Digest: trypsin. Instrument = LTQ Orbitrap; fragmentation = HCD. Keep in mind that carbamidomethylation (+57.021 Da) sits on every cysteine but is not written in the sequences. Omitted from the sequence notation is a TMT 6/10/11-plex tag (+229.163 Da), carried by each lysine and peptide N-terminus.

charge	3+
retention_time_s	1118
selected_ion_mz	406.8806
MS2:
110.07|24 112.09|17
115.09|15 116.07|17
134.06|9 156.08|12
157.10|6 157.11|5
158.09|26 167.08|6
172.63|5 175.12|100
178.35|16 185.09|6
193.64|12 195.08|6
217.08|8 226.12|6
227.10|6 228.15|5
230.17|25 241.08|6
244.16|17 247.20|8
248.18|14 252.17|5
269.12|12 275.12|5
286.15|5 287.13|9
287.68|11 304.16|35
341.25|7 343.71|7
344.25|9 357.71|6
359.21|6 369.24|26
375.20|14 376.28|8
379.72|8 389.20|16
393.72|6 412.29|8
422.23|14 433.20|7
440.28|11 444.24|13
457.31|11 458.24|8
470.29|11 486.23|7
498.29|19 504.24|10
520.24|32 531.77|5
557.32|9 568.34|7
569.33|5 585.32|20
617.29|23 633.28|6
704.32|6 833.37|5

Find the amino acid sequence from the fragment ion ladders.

Precursor: m/z 406.8806; charge: 3+; neutral mass: 1217.620 Da.

The y ladder begins at 19.018 (water plus a proton) and is read from the C-terminus:
y1 175.12: +156.10 = R
y2 304.16: +129.04 = E
y3 433.20: +129.04 = E
y4 520.24: +87.04 = S
y5 617.29: +97.05 = P
y6 704.32: +87.03 = S
y7 833.37: +129.05 = E
Taking the last y ion from MH+ leaves 385.26 = R with the terminal +229.16

Record: peptide RESPSEER, matched; mass 1217.620 Da, calculated.

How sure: 95%
Annotation: 112.09 imm R-NH3; 157.11 y1-H2O; 158.09 y1-NH3; 175.12 y1; 193.64 b1++; 230.17 whole tag; 286.15 y2-H2O; 287.13 y2-NH3; 304.16 y2; 393.72 b5++; 433.20 y3; 458.24 b6++; 498.29 b2-NH3; 520.24 y4; 585.32 b3-NH3; 617.29 y5; 704.32 y6; 833.37 y7